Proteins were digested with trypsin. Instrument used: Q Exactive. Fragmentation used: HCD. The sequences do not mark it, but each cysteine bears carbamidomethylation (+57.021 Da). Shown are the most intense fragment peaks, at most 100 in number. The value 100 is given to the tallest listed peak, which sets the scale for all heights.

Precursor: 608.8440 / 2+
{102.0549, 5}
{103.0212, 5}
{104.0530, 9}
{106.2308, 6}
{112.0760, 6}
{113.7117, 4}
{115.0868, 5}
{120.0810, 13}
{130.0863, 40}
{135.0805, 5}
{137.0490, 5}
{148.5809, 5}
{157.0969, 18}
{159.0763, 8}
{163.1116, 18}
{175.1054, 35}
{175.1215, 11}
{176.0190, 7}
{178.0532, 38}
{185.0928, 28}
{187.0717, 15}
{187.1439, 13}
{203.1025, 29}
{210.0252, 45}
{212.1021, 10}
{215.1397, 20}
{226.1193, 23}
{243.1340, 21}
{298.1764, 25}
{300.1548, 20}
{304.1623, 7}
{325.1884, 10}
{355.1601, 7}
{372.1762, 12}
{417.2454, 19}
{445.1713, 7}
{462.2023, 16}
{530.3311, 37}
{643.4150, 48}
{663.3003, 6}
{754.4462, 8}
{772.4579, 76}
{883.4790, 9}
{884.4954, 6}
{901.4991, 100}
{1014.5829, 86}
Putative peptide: TTLEELLIER
Confidence in the match: confident, 99%
Modifications: none
Calculated mass: 1215.6711 Da
Mass error: +2.0 ppm
Intensity explained: 61%
Cleavages seen: 8 of 9
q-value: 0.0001
Precursor neutral mass: 1215.673 Da
Order not shown by the fragments: none
Peak labels: 102.0549 immonium E | 175.1054 a2 | 175.1215 y1 | 185.0928 b2-H2O | 187.1439 int(TL-CO) | 203.1025 b2 | 215.1397 int(TL) | 243.1340 int(LE) | 298.1764 b3-H2O | 304.1623 y2 | 372.1762 int(LEE) | 417.2454 y3 | 530.3311 y4 | 643.4150 y5 | 754.4462 y6-H2O | 772.4579 y6 | 901.4991 y7 | 1014.5829 y8